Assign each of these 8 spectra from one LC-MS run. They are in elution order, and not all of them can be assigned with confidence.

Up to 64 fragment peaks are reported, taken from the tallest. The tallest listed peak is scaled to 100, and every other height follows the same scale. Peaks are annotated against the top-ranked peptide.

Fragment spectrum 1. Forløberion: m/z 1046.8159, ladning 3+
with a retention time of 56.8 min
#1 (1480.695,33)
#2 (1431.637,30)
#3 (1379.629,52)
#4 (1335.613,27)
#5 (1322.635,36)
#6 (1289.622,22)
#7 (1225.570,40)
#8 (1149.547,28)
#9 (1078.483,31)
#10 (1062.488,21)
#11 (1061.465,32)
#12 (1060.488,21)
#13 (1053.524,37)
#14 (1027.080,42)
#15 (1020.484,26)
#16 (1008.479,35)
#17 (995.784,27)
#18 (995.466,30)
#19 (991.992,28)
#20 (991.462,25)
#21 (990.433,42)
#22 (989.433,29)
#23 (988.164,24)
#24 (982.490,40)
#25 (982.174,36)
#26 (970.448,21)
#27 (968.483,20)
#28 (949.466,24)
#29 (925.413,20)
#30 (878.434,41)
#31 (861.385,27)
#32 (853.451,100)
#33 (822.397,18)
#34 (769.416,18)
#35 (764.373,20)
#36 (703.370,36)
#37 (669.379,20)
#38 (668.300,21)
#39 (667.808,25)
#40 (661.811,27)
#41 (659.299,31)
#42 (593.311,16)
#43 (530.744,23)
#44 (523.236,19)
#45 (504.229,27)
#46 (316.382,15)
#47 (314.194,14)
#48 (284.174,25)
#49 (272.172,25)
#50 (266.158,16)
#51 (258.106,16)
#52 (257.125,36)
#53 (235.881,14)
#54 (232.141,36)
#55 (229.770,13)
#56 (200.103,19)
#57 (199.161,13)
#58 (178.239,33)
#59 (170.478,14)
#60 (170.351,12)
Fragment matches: y2 +HK 284.174, y6 669.379, y8 +PS 853.451, y19++ 995.466, b2 +QQ 257.125, b4 +HE 523.236, b6 +QL 764.373, b7 +N 878.434, b8++ +E 504.229, b9 +A 1078.483, b10 +A 1149.547, b12++ +QG 667.808, y10-H3PO4 1053.524, y12-H3PO4 1225.570, y13-H3PO4 1322.635, y13-H3PO4++ 661.811, y14-H3PO4 1379.629, y15-H3PO4 1480.695, b7-NH3 861.385, b8-H2O 989.433, b8-NH3 990.433, b9-H2O 1060.488, b9-NH3 1061.465, b9-H2O++ 530.744, b12-NH3++ 659.299, b15-H2O++ 822.397, internal AQ 200.103
Best match: QQHEQLNEAAQGILTGPGDMS[Phospho]PSASQVHK, probability 0.98
Error: +0.7 ppm; Matched intensity: 53%; Protein's organism: Mus musculus; Residues whose order the peaks leave open: H3-E4, Q5-L6, Q11-G12, I13-S21, P22-S23, A24-V27, H28-K29

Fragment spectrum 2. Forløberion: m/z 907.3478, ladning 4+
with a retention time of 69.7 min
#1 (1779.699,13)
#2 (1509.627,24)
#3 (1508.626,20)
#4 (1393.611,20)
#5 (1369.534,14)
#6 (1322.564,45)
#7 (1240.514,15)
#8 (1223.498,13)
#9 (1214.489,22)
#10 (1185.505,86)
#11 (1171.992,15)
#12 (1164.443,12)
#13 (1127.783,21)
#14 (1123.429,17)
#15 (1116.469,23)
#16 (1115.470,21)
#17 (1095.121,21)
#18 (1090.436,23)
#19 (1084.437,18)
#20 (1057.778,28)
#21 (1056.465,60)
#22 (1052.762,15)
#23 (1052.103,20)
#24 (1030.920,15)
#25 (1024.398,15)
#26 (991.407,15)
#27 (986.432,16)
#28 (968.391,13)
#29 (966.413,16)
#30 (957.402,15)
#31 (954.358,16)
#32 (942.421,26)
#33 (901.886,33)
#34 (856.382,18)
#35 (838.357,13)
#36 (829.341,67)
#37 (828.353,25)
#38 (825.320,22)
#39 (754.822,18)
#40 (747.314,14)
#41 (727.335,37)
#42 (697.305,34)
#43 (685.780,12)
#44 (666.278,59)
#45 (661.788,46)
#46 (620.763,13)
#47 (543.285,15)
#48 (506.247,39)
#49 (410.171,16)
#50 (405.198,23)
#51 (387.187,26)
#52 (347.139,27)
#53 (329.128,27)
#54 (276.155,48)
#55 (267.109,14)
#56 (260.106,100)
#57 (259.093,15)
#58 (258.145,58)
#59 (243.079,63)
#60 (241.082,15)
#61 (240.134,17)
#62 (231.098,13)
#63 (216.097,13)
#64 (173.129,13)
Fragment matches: y2 +EK 276.155, y3 +E 405.198, y4 +T 506.247, y5 +C[Carbamidomethyl] 666.278, y6 +Y 829.341, y7 +L 942.421, y8 +N 1056.465, y9 +E 1185.505, y10 +H 1322.564, y10++ 661.788, y11 +A 1393.611, y11++ 697.305, y12 +D 1508.626, y12++ 754.822, y13++ +F 828.353, y14++ +F 901.886, y15++ +E 966.413, y16++ +E 1030.920, b2 +MQ 260.106, b3 +S 347.139, y2-H2O 258.145, y3-H2O 387.187, y15-H2O++ 957.402, b2-NH3 243.079, b3-H2O 329.128, b9-H3PO4 986.432, b10-H3PO4 1115.470, internal QS 216.097, internal TE 231.098, internal EE-H2O 241.082, internal EE 259.093, internal HE 267.109, internal FFD 410.171, b10-H3PO4 isotope 1116.469, y12 isotope 1509.627
Best match: MQSIARDS[Phospho]DEGS[Phospho]EEEFFDAHENLYC[Carbamidomethyl]TEEK, probability 0.95
Error: +1.2 ppm; Matched intensity: 70%; Protein's organism: Mus musculus; Residues whose order the peaks leave open: M1-Q2, I4-E13, E28-K29

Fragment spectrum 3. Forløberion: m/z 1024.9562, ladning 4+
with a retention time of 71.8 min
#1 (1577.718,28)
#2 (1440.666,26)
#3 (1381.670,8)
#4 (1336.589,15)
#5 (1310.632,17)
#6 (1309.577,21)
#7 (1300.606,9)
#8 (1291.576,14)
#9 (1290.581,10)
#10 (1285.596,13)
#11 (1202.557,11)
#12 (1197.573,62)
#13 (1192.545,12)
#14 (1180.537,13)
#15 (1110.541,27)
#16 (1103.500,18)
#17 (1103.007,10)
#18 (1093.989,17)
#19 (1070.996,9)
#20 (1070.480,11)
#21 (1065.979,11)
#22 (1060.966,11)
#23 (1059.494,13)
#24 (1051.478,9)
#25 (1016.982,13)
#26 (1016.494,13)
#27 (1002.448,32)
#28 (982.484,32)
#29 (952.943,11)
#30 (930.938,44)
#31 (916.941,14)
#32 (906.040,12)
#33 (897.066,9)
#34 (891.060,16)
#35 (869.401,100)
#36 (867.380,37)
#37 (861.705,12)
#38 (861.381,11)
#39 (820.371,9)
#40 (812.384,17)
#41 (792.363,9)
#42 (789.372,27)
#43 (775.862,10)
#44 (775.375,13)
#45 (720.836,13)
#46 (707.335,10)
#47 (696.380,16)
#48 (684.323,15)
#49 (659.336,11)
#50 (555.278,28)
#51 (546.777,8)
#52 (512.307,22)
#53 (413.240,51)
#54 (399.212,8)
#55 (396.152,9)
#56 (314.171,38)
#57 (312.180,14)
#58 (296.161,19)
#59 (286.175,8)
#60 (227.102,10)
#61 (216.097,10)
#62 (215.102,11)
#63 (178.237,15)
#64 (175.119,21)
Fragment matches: y1 +R 175.119, y2 +H 312.180, y4 +GW 555.278, y5 +E 684.323, y6 +Q 812.384, y7 +G 869.401, y8 +L 982.484, y9 +Q 1110.541, y10 +S 1197.573, b9 1002.448, b11 +VT 1202.557, b13 +TH 1440.666, b13++ 720.836, b14 +H 1577.718, b14++ 789.372, b16++ +PW 930.938, b23+++ 906.040, y9-H2O++ 546.777, y10-NH3 1180.537, b12-H2O 1285.596, b19-H3PO4++ 1093.989, b23-H3PO4++ 1309.577, internal DV 215.102, internal SQ 216.097
Best match: SASQDRLEDVTTHHPWPC[Carbamidomethyl]S[Phospho]TSQDALSQLGQEGWHR, probability 0.55; else SASQDRLEDVTTHHPWPC[Carbamidomethyl]STS[Phospho]QDALSQLGQEGWHR, probability 0.25; else SASQDRLEDVTTHHPWPC[Carbamidomethyl]ST[Phospho]SQDALSQLGQEGWHR, probability 0.15
Protein's organism: Mus musculus

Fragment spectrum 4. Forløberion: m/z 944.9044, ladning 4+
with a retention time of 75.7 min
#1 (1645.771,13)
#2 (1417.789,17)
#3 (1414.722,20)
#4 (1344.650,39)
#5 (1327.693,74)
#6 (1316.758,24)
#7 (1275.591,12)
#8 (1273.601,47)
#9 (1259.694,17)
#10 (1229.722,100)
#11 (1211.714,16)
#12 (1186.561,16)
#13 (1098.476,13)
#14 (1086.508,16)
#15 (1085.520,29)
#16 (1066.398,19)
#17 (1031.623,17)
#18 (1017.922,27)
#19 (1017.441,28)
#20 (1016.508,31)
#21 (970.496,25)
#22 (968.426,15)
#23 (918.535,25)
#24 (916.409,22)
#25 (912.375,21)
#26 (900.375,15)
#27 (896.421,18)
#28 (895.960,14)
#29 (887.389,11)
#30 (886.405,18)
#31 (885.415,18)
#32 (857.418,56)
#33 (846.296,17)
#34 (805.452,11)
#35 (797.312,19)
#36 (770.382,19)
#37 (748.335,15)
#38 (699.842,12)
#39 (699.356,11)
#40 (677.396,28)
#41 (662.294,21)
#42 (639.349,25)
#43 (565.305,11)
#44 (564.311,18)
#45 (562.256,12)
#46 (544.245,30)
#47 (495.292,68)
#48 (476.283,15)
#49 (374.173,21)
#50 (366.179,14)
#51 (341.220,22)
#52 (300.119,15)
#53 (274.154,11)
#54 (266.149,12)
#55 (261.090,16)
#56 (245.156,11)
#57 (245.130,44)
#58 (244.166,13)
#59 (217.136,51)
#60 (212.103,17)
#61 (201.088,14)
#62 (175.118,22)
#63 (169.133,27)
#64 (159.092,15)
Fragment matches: y1 +R 175.118, y4 +TLS 476.283, y5 +Y 639.349, y6 +M 770.382, y7 +S 857.418, y8 +I 970.496, y9 +D 1085.520, y10 +T 1186.561, y11 +S 1273.601, y12 +A 1344.650, y15 +PGF 1645.771, b6 562.256, b22++ 1066.398, b4-NH3++ 201.088, b6-H2O 544.245, b16-H2O++ 846.296, internal PGG 212.103
Best match: SSSRGSSEAS[Phospho]PSRDAS[Phospho]PGGPGGPGFASTDISMYTLSR, probability 0.45; else SSSRGSS[Phospho]EAS[Phospho]PSRDASPGGPGGPGFASTDISMYTLSR, probability 0.15; else SSSRGSS[Phospho]EASPSRDAS[Phospho]PGGPGGPGFASTDISMYTLSR, probability 0.10; else anything else, probability 0.30

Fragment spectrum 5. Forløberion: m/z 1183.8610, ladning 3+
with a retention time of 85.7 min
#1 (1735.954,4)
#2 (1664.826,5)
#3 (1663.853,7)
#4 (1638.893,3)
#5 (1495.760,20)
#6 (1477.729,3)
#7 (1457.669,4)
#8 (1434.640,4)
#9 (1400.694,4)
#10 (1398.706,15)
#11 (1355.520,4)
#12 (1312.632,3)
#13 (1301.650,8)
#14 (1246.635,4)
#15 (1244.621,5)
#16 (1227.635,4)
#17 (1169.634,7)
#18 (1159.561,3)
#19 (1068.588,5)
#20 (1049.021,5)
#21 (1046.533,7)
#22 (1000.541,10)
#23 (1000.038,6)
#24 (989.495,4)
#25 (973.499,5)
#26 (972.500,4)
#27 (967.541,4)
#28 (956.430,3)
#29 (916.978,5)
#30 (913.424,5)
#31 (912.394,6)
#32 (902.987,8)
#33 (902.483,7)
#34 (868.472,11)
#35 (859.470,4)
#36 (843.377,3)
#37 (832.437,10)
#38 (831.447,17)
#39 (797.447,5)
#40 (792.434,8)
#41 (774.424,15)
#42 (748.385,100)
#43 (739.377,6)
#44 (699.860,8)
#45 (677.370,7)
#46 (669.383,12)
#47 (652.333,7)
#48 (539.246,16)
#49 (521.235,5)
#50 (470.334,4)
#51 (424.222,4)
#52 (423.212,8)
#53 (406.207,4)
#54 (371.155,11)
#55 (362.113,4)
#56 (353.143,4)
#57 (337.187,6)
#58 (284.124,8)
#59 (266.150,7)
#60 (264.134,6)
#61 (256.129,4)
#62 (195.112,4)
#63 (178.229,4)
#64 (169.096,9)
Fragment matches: y5 669.383, y6 +Q 797.447, y8 +AV 967.541, y9 +T 1068.588, y10 +T 1169.634, y15 1638.893, y16 +P 1735.954, y16++ 868.472, y19++ +PPS[Phospho] 1049.021, y16-H2O++ 859.470, y17-H3PO4++ 902.987, y19-H3PO4++ 1000.038, b13-H3PO4 1355.520, y19-H3PO4++ isotope 1000.541
Best match: LS[Phospho]EEGQEDSGPEDPPS[Phospho]PPTGTLTTAVQPFHLR, probability 0.55; else LSEEGQEDS[Phospho]GPEDPPS[Phospho]PPTGTLTTAVQPFHLR, probability 0.35
Protein's organism: Mus musculus

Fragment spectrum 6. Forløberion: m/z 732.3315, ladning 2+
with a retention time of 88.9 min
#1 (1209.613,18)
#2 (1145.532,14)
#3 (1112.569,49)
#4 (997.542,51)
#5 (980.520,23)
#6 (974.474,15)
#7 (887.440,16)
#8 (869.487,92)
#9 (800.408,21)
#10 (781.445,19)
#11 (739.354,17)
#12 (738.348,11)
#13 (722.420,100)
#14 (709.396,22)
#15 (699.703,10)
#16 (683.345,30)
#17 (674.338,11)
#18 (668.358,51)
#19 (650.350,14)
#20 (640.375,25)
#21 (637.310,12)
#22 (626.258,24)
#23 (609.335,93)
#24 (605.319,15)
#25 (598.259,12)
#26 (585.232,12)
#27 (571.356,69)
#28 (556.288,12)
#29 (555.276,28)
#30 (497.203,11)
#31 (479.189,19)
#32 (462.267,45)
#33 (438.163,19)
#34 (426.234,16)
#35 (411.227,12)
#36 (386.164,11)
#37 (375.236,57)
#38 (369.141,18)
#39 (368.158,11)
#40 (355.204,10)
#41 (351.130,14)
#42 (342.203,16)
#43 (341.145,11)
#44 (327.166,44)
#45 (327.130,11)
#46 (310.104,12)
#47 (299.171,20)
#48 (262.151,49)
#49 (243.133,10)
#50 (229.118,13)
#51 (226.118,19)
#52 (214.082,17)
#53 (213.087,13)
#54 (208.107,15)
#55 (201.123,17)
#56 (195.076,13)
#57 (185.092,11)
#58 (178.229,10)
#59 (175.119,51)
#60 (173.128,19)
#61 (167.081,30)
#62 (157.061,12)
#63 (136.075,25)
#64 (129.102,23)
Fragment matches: y1 +R 175.119, y3 +SL 375.236, y4 +S 462.267, y5 +F 609.335, y6 +L 722.420, y7 +F 869.487, y8 +Q 997.542, y9 +D 1112.569, y10 +P 1209.613, y10++ 605.319, y8-NH3 980.520, b2-H3PO4 157.061, b4-H3PO4 369.141, b5-H3PO4 497.203, p-H3PO4++ 683.345, internal SL-CO 173.128, internal PD-CO 185.092, internal SL 201.123, internal PD 213.087, internal PDQ 341.145
Best match: SS[Phospho]PDQFLFSSLR, probability 0.80; else S[Phospho]SPDQFLFSSLR, probability 0.20
Protein's organism: Mus musculus

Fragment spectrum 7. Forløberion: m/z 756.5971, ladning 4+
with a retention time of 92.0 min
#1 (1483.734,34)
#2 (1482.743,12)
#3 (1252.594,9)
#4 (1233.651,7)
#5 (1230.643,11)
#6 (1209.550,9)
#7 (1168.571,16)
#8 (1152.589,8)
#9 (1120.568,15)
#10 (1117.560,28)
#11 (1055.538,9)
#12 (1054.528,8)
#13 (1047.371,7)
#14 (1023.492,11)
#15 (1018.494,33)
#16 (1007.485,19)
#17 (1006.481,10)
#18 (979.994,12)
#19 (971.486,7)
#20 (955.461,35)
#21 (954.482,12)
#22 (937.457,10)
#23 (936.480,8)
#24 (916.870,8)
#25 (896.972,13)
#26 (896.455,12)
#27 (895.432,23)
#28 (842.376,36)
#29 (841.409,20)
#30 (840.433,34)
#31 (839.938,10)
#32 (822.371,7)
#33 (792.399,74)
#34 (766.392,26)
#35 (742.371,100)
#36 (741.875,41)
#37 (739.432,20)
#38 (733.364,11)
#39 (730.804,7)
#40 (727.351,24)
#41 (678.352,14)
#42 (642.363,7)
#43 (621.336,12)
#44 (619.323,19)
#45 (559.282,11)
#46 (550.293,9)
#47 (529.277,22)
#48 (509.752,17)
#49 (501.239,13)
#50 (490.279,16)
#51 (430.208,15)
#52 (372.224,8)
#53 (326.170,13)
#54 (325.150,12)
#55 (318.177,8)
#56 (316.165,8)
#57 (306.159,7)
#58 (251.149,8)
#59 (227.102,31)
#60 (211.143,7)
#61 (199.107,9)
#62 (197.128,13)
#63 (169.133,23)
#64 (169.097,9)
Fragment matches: y2 +MR 306.159, y4 +AL 490.279, y5 +E 619.323, y6 +F 766.392, y7 +E 895.432, y8 +Q 1023.492, y10 +GE 1209.550, y16++ 979.994, y23++ 1252.594, y16-NH3++ 971.486, b4-H3PO4 325.150, b12-H2O 1047.371
Best match: S[Phospho]PGTPAGEGSGSPPKWQIGEQEFEALMR, probability 0.70; else SPGT[Phospho]PAGEGSGSPPKWQIGEQEFEALMR, probability 0.20; else anything else, probability 0.10
Protein's organism: Mus musculus
Further peaks fit a co-eluting peptide: HIADLAGNPEVILPVPAFNVINGGSHAGNK (4+, m/z 756.16): b2 251.149, y3 318.177, b6 621.336, b7 678.352, y8 727.351, b8 792.399, b10 1018.494, b11 1117.560, b12 1230.643, y15 1482.743

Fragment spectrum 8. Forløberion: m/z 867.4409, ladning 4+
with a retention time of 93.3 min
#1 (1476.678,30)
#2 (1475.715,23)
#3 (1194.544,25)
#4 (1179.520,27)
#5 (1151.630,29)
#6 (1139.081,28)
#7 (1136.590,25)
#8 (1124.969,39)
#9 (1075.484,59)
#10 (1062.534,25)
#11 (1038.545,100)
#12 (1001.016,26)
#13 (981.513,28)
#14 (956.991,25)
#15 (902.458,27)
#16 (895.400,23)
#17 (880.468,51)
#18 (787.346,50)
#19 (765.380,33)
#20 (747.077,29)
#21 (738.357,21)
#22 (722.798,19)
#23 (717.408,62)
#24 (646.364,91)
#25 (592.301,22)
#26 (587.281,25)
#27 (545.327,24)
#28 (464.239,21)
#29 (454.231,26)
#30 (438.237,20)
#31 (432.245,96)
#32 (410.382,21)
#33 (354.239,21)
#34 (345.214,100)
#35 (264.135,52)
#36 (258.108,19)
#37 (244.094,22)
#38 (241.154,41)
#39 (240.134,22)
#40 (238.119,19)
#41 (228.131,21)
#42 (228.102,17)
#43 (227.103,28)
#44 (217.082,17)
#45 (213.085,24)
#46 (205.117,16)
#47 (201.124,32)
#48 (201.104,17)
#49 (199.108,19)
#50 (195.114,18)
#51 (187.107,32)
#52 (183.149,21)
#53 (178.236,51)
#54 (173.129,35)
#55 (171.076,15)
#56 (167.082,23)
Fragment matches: y3 +PTK 345.214, y4 +S 432.245, y5 +L 545.327, y6 +T 646.364, y7 +A 717.408, y8 +Y 880.468, y9 +T 981.513, y10 +G 1038.545, y11 +I 1151.630, y26+++ 902.458, b2 +VT 201.124, a2 173.129
Best match: VTS[Phospho]PPTVQSTISSSPIHQLSSTIGTYATLSPTK, probability 0.30; else VTSPPTVQSTISSS[Phospho]PIHQLSSTIGTYATLSPTK, probability 0.20; else VTSPPTVQS[Phospho]TISSSPIHQLSSTIGTYATLSPTK, probability 0.10; else VTSPPTVQSTISS[Phospho]SPIHQLSSTIGTYATLSPTK, probability 0.05; else anything else, probability 0.35

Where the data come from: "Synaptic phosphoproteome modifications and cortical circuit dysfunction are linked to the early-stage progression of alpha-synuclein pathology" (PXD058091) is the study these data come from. The biological material was derived from Mus musculus. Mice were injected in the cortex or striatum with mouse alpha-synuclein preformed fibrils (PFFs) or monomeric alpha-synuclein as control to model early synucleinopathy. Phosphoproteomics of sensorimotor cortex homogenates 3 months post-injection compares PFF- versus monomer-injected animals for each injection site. Experimental condition: strain: C57; material: sensorimotor cortex homogenate; treatment: alpha-synuclein preformed fibrils; time: 3 months post-injection; extract: phosphopeptide enrichment (PolyMAC). Cleavage enzyme: trypsin. Instrument used: Orbitrap Fusion Lumos. Fragmentation used: HCD.